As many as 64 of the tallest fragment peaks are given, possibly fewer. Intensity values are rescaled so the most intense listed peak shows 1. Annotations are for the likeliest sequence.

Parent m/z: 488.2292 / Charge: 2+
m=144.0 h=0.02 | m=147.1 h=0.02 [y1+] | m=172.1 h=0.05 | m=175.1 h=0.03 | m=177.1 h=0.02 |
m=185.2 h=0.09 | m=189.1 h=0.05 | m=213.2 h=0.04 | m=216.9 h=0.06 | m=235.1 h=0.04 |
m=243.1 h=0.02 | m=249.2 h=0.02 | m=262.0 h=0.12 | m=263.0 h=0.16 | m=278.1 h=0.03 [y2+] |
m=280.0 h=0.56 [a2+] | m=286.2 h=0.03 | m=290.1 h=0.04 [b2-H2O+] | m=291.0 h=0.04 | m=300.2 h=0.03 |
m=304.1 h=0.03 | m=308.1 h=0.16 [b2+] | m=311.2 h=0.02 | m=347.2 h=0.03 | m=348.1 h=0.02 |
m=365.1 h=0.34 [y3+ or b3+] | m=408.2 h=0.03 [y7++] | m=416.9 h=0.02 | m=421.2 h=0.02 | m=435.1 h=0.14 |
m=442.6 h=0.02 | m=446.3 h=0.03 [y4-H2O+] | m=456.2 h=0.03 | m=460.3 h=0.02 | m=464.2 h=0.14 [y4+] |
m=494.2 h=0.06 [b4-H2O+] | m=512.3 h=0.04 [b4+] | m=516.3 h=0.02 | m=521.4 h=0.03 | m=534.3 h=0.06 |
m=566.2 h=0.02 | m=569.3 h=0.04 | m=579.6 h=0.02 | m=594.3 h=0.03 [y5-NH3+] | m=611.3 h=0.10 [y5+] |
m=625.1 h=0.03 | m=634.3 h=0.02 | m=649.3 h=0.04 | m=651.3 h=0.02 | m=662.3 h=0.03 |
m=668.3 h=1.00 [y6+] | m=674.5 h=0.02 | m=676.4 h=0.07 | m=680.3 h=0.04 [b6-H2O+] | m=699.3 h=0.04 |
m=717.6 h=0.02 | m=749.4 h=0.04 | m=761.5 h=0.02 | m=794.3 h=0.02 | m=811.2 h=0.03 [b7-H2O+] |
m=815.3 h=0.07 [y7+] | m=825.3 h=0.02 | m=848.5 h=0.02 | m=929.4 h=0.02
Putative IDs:
  C(cam)FGFVSMK (confidence 0.99)
Modifications: carbamidomethylation on C1 | Molecular formula: C44H66N10O11S2 | Calculated mass: 974.4354 Da | Intensity explained: 61% | Cleavages seen: 6 of 7 | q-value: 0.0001 | Measured neutral mass: 974.444 Da | Stretches of unproven order: V5-S6

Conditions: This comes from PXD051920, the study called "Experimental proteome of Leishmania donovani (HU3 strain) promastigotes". The sample was prepared from Leishmania donovani. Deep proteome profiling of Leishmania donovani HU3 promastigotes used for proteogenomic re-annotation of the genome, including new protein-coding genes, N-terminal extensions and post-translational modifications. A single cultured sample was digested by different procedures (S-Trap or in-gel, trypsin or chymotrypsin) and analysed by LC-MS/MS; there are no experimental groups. Sample details: strain: HU3; material: promastigote cells; time: mid-logarithmic growth phase; medium: RPMI with 10% fetal bovine serum and hemin. Digestion enzyme: trypsin. For these measurements the instrument was LTQ Orbitrap Velos. Low-resolution MS/MS; allow 0.5 m/z on fragment masses.